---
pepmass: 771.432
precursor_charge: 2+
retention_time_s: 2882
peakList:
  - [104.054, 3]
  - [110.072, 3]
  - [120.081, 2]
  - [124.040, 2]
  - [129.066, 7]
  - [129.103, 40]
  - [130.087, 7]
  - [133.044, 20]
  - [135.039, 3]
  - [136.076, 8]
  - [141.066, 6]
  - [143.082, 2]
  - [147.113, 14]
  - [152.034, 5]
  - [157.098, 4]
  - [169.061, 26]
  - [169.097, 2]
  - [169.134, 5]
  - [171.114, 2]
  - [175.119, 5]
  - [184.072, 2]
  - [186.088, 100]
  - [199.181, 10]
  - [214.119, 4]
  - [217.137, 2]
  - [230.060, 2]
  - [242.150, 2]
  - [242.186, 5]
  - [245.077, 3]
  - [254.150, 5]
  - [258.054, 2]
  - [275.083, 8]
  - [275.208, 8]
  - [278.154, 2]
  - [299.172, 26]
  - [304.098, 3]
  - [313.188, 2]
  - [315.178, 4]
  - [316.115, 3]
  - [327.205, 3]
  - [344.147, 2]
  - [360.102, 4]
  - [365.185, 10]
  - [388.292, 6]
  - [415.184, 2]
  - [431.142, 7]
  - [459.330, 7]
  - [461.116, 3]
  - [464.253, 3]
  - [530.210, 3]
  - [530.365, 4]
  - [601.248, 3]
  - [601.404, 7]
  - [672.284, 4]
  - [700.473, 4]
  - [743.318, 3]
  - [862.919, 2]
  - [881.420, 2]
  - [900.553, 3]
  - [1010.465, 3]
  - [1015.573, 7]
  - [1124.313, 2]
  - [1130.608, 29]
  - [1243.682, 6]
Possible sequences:
#1 GQLIDDEAVAAALKK | 99%
PTMs: none | Chemical formula: C67H116N18O23 | Calculated mass: 1540.8461 Da | Precursor neutral mass: 1540.849 Da | Residues whose order the peaks leave open: G1-Q2, E7-A8
Matched peaks: 129.103 = y(1)-H2O | 130.087 = y(1)-NH3 | 143.082 = int(AA) | 147.113 = y(1) | 169.061 = b(2)-NH3 | 171.114 = int(AV) | 186.088 = b(2) | 214.119 = int(AAA) | 242.150 = int(QL) | 242.186 = int(LK) | 245.077 = int(DE) | 275.208 = y(2) | 299.172 = b(3) | 313.188 = int(AVAA) | 316.115 = int(DEA) | 327.205 = int(AAAL) | 344.147 = int(IDD) | 360.102 = int(DDE) | 388.292 = y(3) | 415.184 = int(DEAV) | 431.142 = int(DDEA) | 459.330 = y(4) | 530.365 = y(5) | 601.404 = y(6) | 700.473 = y(7) | 900.553 = y(9) | 1015.573 = y(10) | 1130.608 = y(11) | 1243.682 = y(12)

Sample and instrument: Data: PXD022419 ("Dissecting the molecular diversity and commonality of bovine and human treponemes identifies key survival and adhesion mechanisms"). Recorded for this sample: material: cell pellet. The proteins had been digested by trypsin. Recorded on Q Exactive.